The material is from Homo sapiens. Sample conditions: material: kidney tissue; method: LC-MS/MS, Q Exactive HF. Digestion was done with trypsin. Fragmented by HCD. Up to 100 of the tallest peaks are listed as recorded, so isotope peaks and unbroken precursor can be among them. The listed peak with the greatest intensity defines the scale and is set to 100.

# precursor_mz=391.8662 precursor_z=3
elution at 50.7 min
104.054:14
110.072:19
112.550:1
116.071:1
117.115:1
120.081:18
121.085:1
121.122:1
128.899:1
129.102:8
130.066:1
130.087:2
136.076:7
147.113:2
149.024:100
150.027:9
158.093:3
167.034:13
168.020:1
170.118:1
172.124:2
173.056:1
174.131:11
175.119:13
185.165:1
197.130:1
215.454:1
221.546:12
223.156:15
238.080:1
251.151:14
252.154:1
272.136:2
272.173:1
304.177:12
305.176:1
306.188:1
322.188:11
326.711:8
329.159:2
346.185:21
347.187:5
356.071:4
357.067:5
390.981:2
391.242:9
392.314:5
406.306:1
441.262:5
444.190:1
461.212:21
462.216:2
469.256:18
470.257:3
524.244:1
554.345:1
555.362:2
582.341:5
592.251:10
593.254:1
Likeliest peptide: HIAFIMDGNR
Match probability: 0.99
Mods: none | Chemical formula: C51H80N16O14S | Error: +0.6 ppm | Matched intensity: 50% | Source protein: Dehydrodolichyl diphosphate synthase complex subunit DHDDS (DHDDS, Q86SQ9) | Location: 28-37 | Residues the ladder does not order: H1-I2, G8-N9
Identified fragments:
imm M: 104.054
imm H: 110.072
imm F: 120.081
imm F M+1: 121.085
y1-NH3+: 158.093
int DG: 173.056
y1+: 175.119
a2+: 223.156
b2+: 251.151
b2+ M+1: 252.154
y2-NH3+: 272.136
b3-H2O+: 304.177
b3+: 322.188
y3-NH3+: 329.159
y3+: 346.185
y3+ M+1: 347.187
a4+: 441.262
y4-NH3+: 444.190
y4+: 461.212
y4+ M+1: 462.216
b4+: 469.256
b4+ M+1: 470.257
a5+: 554.345
b5+: 582.341
y5+: 592.251
y5+ M+1: 593.254